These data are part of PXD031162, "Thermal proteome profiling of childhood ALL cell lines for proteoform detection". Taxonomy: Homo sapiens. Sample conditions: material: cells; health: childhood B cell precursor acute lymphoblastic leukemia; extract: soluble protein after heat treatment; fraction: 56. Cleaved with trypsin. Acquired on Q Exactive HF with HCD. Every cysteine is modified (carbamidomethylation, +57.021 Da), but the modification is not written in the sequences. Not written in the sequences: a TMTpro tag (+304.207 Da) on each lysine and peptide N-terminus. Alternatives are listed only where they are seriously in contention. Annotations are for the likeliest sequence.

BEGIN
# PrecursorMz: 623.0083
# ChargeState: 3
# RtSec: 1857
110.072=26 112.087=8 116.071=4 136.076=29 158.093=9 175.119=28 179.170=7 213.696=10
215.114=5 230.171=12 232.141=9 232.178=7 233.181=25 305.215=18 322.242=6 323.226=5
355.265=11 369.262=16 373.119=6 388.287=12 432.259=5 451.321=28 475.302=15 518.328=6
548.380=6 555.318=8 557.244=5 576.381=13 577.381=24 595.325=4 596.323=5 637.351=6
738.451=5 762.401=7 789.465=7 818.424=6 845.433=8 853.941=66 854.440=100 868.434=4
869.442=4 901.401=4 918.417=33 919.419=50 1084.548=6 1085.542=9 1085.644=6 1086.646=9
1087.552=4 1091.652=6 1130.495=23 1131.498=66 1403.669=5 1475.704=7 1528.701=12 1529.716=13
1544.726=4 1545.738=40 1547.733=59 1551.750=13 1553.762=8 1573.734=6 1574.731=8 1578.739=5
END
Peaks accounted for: 175.12 y1 +R; 232.14 y2 +G; 432.26 y4 +SI; 595.33 y5 +Y; 918.42 y7 +CY; 1130.50 y9 +PD; 369.26 b1^2+ +K; 475.30 b3^2+ +PD; 555.32 b4^2+ +C; 158.09 y1-NH3; 215.11 y2-NH3; 557.24 y9-NH3^2+; 373.12 int(PDC); 112.09 immonium R-NH3; 136.08 immonium Y; 305.22 cleaved tag
First choice: KPDCYYSIGR, 99%
PTMs: only the fixed ones | Backbone bonds with an ion: 7 of 9 | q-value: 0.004 | Protein match: Carboxypeptidase M (CPM, P14384) | Species: Homo sapiens